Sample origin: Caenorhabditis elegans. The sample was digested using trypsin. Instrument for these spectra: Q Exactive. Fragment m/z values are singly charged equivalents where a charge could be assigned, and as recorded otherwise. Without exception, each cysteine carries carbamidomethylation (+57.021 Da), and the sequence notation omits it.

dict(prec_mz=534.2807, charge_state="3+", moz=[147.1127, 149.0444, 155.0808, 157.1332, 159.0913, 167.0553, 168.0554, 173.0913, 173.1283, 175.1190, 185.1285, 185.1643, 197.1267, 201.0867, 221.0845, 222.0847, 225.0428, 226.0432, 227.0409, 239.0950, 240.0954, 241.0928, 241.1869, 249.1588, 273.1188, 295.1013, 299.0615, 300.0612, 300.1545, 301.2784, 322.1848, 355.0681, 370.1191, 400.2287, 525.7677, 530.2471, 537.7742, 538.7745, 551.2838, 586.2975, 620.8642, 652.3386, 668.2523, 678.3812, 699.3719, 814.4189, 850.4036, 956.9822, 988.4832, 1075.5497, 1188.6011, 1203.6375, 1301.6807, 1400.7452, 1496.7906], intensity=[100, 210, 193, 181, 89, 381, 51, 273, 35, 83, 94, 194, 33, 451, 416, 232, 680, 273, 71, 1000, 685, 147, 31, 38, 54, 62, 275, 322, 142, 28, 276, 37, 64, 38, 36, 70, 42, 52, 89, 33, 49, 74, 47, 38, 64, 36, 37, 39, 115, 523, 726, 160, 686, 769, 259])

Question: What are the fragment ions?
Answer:
175.1190  y1
400.2287  y3
322.1848  y5++
988.4832  y8
551.2838  y9++
1188.6011  y10
1301.6807  y11
1400.7452  y12
201.0867  b2
300.1545  b3
173.0913  a2

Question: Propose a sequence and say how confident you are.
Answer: AEVISLTEDSRPQR
Reliability: 99%

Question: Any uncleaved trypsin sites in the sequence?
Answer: No.

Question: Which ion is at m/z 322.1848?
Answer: The peak at m/z 322.1848 is assigned to y5++, which represents the last 5 residues (SRPQR), charge 2+.

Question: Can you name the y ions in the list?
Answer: y1, y3, y5, y8, y9, y10, y11 and y12.

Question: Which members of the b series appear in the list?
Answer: b2 and b3.